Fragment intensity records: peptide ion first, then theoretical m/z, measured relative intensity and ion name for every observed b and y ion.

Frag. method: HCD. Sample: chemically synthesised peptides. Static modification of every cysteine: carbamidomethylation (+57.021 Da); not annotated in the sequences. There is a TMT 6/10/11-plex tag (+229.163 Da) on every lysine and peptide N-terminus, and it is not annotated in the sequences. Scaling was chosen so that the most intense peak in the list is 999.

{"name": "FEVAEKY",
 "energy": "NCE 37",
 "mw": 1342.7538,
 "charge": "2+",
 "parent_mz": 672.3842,
 "msms": [[182.081, 130, "y1+"], [377.239, 430, "b1+"], [506.281, 999, "b2+"], [539.339, 430, "y2+"], [581.847, 200, "b6++"], [605.350, 549, "b3+"], [668.382, 310, "y3+"], [676.387, 529, "b4+"], [739.419, 579, "y4+"], [805.429, 500, "b5+"], [838.487, 310, "y5+"], [967.530, 480, "y6+"]]}

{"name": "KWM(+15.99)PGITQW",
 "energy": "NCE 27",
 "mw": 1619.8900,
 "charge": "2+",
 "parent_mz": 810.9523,
 "msms": [[205.097, 30, "y1+"], [333.156, 140, "y2+"], [434.203, 130, "y3+"], [509.301, 20, "b4++"], [537.812, 170, "b5++"], [587.428, 230, "b1+"], [594.354, 559, "b6++"], [644.878, 500, "b7++"], [701.362, 579, "y6+"], [708.907, 999, "b8++"], [773.507, 220, "b2+"], [848.397, 40, "y7+"], [920.543, 509, "b3+"], [1074.617, 50, "b5+"], [1187.701, 220, "b6+"], [1288.749, 120, "b7+"], [1416.807, 20, "b8+"]]}

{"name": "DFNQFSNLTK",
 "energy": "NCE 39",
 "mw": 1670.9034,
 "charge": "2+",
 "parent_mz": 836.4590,
 "msms": [[345.197, 999, "b1+"], [376.276, 629, "y1+"], [477.323, 390, "y2+"], [492.266, 220, "b2+"], [590.407, 150, "y3+"], [606.308, 310, "b3+"], [704.450, 110, "y4+"], [734.367, 320, "b4+"], [791.482, 200, "y5+"], [881.435, 140, "b5+"], [938.551, 120, "y6+"], [968.468, 90, "b6+"], [1082.510, 140, "b7+"], [1180.652, 30, "y8+"], [1195.594, 50, "b8+"], [1296.642, 20, "b9+"], [1327.721, 20, "y9+"]]}

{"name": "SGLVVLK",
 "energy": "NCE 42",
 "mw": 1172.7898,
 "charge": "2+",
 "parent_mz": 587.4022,
 "msms": [[317.202, 380, "b1+"], [374.224, 569, "b2+"], [376.276, 969, "y1+"], [487.308, 999, "b3+"], [489.360, 649, "y2+"], [586.376, 959, "b4+"], [588.428, 460, "y3+"], [685.445, 509, "b5+"], [687.497, 200, "y4+"], [798.529, 160, "b6+"], [800.581, 30, "y5+"], [857.602, 100, "y6+"]]}